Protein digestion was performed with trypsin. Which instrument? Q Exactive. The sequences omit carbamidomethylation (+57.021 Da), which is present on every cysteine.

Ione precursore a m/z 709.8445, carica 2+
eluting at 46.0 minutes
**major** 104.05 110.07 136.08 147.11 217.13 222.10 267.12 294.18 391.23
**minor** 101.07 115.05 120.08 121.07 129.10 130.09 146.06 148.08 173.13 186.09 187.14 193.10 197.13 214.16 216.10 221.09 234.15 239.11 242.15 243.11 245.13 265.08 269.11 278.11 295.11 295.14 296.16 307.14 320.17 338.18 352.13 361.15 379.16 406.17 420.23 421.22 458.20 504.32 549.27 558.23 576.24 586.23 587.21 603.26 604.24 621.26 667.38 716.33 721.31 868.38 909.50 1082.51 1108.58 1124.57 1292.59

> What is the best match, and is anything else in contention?
MYGGQNTYIPFK, 0.99

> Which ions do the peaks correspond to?
y1: 147.11
y2: 294.18
y3: 391.23
y4: 504.32
y5: 667.38
y10: 1124.57
b2: 295.11
b3: 352.13
y1-H2O: 129.10
y1-NH3: 130.09
a2: 267.12
internal GG: 115.05
internal GQ: 186.09
internal YG-CO: 193.10
internal NT: 216.10
internal PF-CO: 217.13
internal YG: 221.09
internal QN: 243.11
internal PF: 245.13
internal YGG: 278.11
internal NTY-H2O: 361.15
internal NTY: 379.16
internal YGGQ: 406.17
imm Q: 101.07
imm M: 104.05
imm F: 120.08
imm Y: 136.08
Further peaks fit a co-eluting peptide: SLHTLFGDELCK, charge 2, m/z 710.35; its peaks: y2 307.14, b3 338.18, y3 420.23, y4 549.27, y6 721.31, y9 1082.51